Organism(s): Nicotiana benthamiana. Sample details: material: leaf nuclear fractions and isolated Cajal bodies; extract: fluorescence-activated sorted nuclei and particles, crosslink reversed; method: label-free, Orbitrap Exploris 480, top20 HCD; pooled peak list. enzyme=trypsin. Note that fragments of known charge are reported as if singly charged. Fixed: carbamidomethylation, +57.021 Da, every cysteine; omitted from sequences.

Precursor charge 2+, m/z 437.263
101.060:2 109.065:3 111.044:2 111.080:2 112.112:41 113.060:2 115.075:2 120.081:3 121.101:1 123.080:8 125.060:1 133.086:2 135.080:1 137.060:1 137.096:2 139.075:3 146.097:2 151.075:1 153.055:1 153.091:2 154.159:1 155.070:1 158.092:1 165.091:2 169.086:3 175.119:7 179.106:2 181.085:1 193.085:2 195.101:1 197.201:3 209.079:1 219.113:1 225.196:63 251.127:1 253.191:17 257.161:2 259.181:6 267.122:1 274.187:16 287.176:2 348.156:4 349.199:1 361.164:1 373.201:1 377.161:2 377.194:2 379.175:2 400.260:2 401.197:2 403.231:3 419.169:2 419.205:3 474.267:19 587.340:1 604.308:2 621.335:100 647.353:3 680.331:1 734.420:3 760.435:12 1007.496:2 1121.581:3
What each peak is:
m/z 175.119: y1
m/z 274.187: y2
m/z 403.231: y3
m/z 474.267: y4
m/z 621.335: y5
m/z 734.420: y6
m/z 253.191: b2
m/z 400.260: b3
m/z 158.092: y1-NH3
m/z 257.161: y2-NH3
m/z 604.308: y5-NH3
m/z 112.112: a1
m/z 225.196: a2
m/z 219.113: internal FA
m/z 348.156: internal FAE
m/z 120.081: F immonium
Top candidate: [Delta:H(2)C(2)]-LLFAEVR [0.75]
Precursor neutral mass: 872.511 Da